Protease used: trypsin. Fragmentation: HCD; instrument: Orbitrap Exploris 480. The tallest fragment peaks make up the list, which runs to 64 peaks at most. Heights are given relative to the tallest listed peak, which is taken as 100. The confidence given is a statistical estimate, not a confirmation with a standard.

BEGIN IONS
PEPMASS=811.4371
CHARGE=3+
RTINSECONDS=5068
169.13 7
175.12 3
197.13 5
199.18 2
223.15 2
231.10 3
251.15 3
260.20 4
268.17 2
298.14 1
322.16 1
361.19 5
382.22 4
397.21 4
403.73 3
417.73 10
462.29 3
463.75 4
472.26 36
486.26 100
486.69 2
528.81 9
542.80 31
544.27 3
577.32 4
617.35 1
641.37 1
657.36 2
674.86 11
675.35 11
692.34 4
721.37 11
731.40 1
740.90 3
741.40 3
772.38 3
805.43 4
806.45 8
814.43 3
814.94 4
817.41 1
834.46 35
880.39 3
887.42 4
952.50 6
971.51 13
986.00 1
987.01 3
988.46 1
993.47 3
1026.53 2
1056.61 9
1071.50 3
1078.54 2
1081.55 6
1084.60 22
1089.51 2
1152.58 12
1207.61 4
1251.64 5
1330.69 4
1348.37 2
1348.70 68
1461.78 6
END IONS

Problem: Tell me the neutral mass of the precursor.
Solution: Neutral mass = 3 × (m/z − 1.00728) = 2431.289 Da.

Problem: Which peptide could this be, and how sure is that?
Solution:
* RGPAPQNLHIPVAEFLDDTTIK: almost certain

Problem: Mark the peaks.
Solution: 169.13 -> internal PV-CO, 197.13 -> internal PV, 223.15 -> internal LH-CO, 251.15 -> internal LH, 260.20 -> y2, 268.17 -> internal PVA, 361.19 -> b7^2, 382.22 -> b4, 397.21 -> internal PVAE, 417.73 -> b8^2, 462.29 -> y4, 486.26 -> b9^2, 542.80 -> b10^2, 544.27 -> internal PVAEF, 577.32 -> y5, 657.36 -> internal PVAEFL, 674.86 -> y12^2, 675.35 -> y12^2+i, 692.34 -> y6, 721.37 -> b7, 731.40 -> y13^2, 740.90 -> b14^2, 741.40 -> b14^2+i, 805.43 -> y7, 814.43 -> b15^2, 814.94 -> b15^2+i, 834.46 -> b8, 952.50 -> y8, 971.51 -> b9, 986.00 -> b18^2, 1056.61 -> a10, 1078.54 -> b20-NH3^2, 1084.60 -> b10, 1152.58 -> y10, 1251.64 -> y11, 1330.69 -> y12-H2O, 1348.70 -> y12, 1461.78 -> y13